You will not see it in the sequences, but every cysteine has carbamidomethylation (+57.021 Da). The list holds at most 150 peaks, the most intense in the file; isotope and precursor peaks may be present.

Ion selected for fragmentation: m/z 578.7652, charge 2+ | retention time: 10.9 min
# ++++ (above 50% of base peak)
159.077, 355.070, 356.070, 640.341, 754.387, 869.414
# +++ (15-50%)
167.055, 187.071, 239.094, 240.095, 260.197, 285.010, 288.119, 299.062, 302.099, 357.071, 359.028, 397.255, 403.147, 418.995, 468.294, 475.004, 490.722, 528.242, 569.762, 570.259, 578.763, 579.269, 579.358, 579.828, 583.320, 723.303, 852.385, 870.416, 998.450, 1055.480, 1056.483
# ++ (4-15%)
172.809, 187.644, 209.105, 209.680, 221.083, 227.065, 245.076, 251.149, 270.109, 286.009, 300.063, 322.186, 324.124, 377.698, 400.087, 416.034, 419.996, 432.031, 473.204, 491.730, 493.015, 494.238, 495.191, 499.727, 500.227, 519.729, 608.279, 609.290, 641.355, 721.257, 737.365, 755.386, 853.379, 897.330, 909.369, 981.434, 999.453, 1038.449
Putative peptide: TGEDNGDAHLK
Estimated confidence: 99%
Modified residues: none
Calculated monoisotopic mass: 1155.5156 Da
Backbone bonds with an ion: 9 of 10
Source protein: YjbQ family protein (ENJ61_00180, A0A7C5QH14)
Neutral mass: 1155.516 Da
Annotated peaks: 159.08 = b2, 187.07 = GE internal, 209.11 = AH internal, 227.07 = ED-H2O internal, 245.08 = ED internal, 251.15 = HL internal, 260.20 = y2, 270.11 = b3-H2O, 288.12 = b3, 302.10 = GED internal, 322.19 = AHL internal, 377.70 = y7 2+, 397.26 = y3, 403.15 = b4, 468.29 = y4, 490.72 = y9-H2O 2+, 499.73 = y9 2+, 500.23 = y9 2+ M+1, 519.73 = y10-NH3 2+, 528.24 = y10 2+, 569.76 = precursor-H2O 2+, 570.26 = precursor-H2O 2+ M+1, 578.76 = precursor 2+, 579.27 = precursor 2+ M+1, 583.32 = y5, 640.34 = y6, 737.37 = y7-NH3, 754.39 = y7, 755.39 = y7 M+1, 852.39 = y8-NH3, 869.41 = y8, 870.42 = y8 M+1, 897.33 = b9, 981.43 = y9-NH3, 998.45 = y9, 999.45 = y9 M+1, 1038.45 = y10-NH3, 1055.48 = y10, 1056.48 = y10 M+1

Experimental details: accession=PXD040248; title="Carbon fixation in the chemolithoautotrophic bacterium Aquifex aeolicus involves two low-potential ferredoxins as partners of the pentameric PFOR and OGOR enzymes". Derived from Aquifex aeolicus. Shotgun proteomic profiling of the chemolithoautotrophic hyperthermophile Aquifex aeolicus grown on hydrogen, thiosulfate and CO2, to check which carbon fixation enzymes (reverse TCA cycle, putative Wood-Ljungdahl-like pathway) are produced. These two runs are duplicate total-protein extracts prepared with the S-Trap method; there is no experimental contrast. Recorded for this sample: strain: VF5; material: cells; medium: SME mineral medium with H2/CO2 and thiosulfate; time: late exponential phase; extract: soluble fraction. Digested with trypsin. Tandem mass spectra were obtained on Q Exactive by means of HCD fragmentation.